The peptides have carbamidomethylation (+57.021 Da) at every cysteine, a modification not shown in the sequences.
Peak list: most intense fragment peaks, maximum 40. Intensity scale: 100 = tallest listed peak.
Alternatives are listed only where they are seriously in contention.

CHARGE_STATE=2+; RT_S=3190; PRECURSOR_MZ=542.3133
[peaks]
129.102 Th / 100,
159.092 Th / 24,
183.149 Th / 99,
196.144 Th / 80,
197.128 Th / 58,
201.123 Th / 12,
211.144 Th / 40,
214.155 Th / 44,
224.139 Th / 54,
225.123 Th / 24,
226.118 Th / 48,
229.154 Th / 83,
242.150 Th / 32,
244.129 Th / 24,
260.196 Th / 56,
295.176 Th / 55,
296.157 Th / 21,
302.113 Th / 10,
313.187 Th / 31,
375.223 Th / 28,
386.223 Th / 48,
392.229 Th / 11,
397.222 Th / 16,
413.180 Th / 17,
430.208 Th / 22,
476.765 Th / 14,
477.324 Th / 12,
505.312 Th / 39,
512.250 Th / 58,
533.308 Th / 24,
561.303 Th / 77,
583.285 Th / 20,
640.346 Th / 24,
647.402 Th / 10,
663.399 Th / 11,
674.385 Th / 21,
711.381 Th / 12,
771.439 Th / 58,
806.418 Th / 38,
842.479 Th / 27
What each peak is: 260.196: y2 +KL, 375.223: y3 +D, 561.303: y4 +W, 674.385: y5 +I, 771.439: y6 +P, 386.223: y6^2+, 842.479: y7 +A, 242.150: b2 +QL, 313.187: b3 +A, 476.765: b8^2+, 224.139: b2-18, 225.123: b2-17, 295.176: b3-18, 296.157: b3-17, 392.229: b4-18, 505.312: b5-18, 806.418: b7-18, 214.155: a2, 533.308: p-18^2+, 183.149: int(PI-28), 211.144: int(PI), 244.129: int(DK), 302.113: int(WD), 397.222: int(PIW), 430.208: int(WDK), 512.250: int(PIWD), 640.346: int(PIWDK), 159.092: immonium W
What it could be:
- QLAPIWDKL (prob. 99%)
Modified residues: none
Molecular formula: C52H82N12O13
Calculated monoisotopic mass: 1082.6124 Da
Precursor error: -0.4 ppm
Intensity explained: 69%
Species: Homo sapiens
Neutral mass: 1082.612 Da
Stretches of unproven order: Q1-L2

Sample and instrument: Species sampled: Homo sapiens. Fragmented using HCD.